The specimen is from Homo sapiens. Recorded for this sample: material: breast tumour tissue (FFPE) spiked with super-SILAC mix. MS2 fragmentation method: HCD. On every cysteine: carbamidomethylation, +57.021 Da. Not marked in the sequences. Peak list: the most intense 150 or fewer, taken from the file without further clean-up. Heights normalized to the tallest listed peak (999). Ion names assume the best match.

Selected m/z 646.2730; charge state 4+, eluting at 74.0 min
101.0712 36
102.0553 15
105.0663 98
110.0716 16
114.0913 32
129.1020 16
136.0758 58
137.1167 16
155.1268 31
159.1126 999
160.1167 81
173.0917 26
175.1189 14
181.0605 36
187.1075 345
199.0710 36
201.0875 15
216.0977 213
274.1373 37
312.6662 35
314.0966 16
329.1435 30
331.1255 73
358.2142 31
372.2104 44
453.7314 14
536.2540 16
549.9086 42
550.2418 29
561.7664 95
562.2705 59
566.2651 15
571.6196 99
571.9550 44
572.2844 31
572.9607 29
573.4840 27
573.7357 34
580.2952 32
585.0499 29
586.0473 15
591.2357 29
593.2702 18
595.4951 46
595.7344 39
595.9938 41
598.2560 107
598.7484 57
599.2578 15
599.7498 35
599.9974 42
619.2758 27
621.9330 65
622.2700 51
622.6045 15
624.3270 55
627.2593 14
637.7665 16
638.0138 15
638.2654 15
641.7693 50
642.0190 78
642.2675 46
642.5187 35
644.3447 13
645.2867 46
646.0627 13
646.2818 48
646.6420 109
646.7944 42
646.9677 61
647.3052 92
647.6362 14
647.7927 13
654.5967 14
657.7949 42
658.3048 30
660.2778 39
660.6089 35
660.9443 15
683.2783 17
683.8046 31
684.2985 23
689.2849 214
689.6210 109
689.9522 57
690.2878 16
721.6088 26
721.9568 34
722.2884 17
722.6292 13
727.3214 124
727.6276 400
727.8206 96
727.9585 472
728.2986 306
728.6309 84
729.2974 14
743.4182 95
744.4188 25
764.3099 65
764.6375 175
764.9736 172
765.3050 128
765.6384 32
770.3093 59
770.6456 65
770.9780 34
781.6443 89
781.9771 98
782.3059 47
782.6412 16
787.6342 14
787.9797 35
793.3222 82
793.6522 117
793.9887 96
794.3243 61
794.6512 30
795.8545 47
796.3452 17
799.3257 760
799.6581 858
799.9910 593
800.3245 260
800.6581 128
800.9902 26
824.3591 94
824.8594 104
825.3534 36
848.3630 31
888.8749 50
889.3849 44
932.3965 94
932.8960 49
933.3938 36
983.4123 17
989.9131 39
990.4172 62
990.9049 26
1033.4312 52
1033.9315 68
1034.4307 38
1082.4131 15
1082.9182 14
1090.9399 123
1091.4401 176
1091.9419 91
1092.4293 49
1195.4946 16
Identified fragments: y1 = 175.1189; y8²⁺ = 453.7314; y10²⁺ = 561.7664; y11²⁺ = 619.2758; y12²⁺ = 683.8046; y13²⁺ = 727.3214; y14²⁺ = 795.8545; y15²⁺ = 824.3591; y15³⁺ = 549.9086; y16²⁺ = 888.8749; y17²⁺ = 932.3965; y17³⁺ = 621.9330; y18²⁺ = 989.9131; y18³⁺ = 660.2778; y19²⁺ = 1033.4312; y19³⁺ = 689.2849; y20²⁺ = 1090.9399; y20³⁺ = 727.6276; y21³⁺ = 770.3093; y22³⁺ = 799.3257; y22⁴⁺ = 599.7498; b2 = 187.1075; b3 = 274.1373; y20-NH3²⁺ = 1082.4131; a2 = 159.1126; parent-H2O⁴⁺ = 641.7693; parent-NH3⁴⁺ = 642.0190; internal-SQ = 216.0977; internal-SQD = 331.1255; immonium Q = 101.0712; immonium E = 102.0553; immonium H = 110.0716; a2 isotope = 160.1167; y15³⁺ isotope = 550.2418; y10²⁺ isotope = 562.2705; y22⁴⁺ isotope = 599.9974; y17³⁺ isotope = 622.2700; y17³⁺ 2nd isotope = 622.6045; parent-NH3⁴⁺ isotope = 642.2675; parent-NH3⁴⁺ 2nd isotope = 642.5187; y18³⁺ isotope = 660.6089; y18³⁺ 2nd isotope = 660.9443; y19³⁺ isotope = 689.6210; y19³⁺ 2nd isotope = 689.9522; y19³⁺ 3rd isotope = 690.2878; y13²⁺ isotope = 727.8206; y20³⁺ isotope = 727.9585; y20³⁺ 2nd isotope = 728.2986; y20³⁺ 3rd isotope = 728.6309; y21³⁺ isotope = 770.6456; y21³⁺ 2nd isotope = 770.9780; y22³⁺ isotope = 799.6581; y22³⁺ 2nd isotope = 799.9910; y22³⁺ 3rd isotope = 800.3245; y15²⁺ isotope = 824.8594; y17²⁺ isotope = 932.8960; y17²⁺ 2nd isotope = 933.3938; y18²⁺ isotope = 990.4172; y19²⁺ isotope = 1033.9315; y19²⁺ 2nd isotope = 1034.4307; y20-NH3²⁺ isotope = 1082.9182; y20²⁺ isotope = 1091.4401; y20²⁺ 2nd isotope = 1091.9419
Suggested sequence: SVSQDSDSQ[Deamidated]GHSEDSERWSGSASR
Assignment confidence: high, 99%
Chemical formula: C100H152N34O47
Monoisotopic mass: 2581.0549 Da
Precursor error: +3.1 ppm
Explained intensity: 69%
From protein: Filaggrin (FLG, P20930)
Observed mass: 2581.063 Da
Residues the ladder does not order: S1-V2, S15-E16, R17-S23